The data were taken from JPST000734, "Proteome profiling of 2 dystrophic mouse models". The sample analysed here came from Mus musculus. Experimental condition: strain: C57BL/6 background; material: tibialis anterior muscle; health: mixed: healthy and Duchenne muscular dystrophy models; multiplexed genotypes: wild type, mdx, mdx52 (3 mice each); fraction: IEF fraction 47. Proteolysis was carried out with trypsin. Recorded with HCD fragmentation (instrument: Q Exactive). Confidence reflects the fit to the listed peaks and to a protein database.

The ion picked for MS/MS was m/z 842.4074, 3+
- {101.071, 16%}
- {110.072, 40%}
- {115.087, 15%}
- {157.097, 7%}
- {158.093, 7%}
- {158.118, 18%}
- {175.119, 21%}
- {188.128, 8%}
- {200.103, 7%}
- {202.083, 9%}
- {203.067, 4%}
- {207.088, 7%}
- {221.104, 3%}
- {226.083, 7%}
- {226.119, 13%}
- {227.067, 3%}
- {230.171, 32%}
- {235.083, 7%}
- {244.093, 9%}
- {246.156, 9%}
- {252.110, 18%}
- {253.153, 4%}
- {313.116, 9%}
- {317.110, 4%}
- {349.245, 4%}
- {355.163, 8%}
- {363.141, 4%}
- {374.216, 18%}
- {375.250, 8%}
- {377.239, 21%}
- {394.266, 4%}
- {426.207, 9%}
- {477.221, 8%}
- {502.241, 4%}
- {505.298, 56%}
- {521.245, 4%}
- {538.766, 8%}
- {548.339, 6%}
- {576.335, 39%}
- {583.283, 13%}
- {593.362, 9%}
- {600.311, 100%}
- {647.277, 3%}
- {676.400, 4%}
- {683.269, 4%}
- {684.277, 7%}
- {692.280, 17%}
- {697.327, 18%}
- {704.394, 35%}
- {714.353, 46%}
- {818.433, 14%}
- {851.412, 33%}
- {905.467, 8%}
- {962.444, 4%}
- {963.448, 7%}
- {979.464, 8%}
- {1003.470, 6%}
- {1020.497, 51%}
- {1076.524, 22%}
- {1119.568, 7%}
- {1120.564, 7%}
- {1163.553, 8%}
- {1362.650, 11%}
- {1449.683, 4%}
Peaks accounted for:
m/z 101.071: Q immonium
m/z 110.072: H immonium
m/z 158.093: y1-17
m/z 175.119: y1
m/z 200.103: int QA
m/z 202.083: int NS
m/z 203.067: int SD
m/z 226.119: int PQ
m/z 230.171: whole tag
m/z 244.093: int QD
m/z 246.156: y2
m/z 252.110: int HN
m/z 317.110: int NSD
m/z 349.245: a1
m/z 355.163: int PEQ
m/z 374.216: y3
m/z 377.239: b1
m/z 426.207: y7^2
m/z 477.221: int PQHN
m/z 505.298: b2
m/z 538.766: y9^2
m/z 548.339: a3
m/z 576.335: b3
m/z 583.283: y5-17
m/z 600.311: y5
m/z 676.400: a4
m/z 697.327: y6-17
m/z 704.394: b4
m/z 714.353: y6
m/z 818.433: b5
m/z 851.412: y7
m/z 905.467: b6
m/z 962.444: y8-17
m/z 963.448: b15^2
m/z 979.464: y8
m/z 1003.470: b7-17
m/z 1020.497: b7
m/z 1076.524: y9
m/z 1119.568: b8
m/z 1120.564: b8 iso1
m/z 1163.553: y10
m/z 1362.650: b10
m/z 1449.683: b11
Proposed peptide: [TMT6plex]-FQAQNSDVQDSPQHNPEQAR, 0.99
Calculated mass: 2524.1894 Da
Share of listed intensity explained: 83%
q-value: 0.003
From protein: Myotilin (Myot, Q9JIF9)
Position in protein: 198-217
Protein's organism: Mus musculus
Measured neutral mass: 2524.200 Da
Termini: one end was not made by the enzyme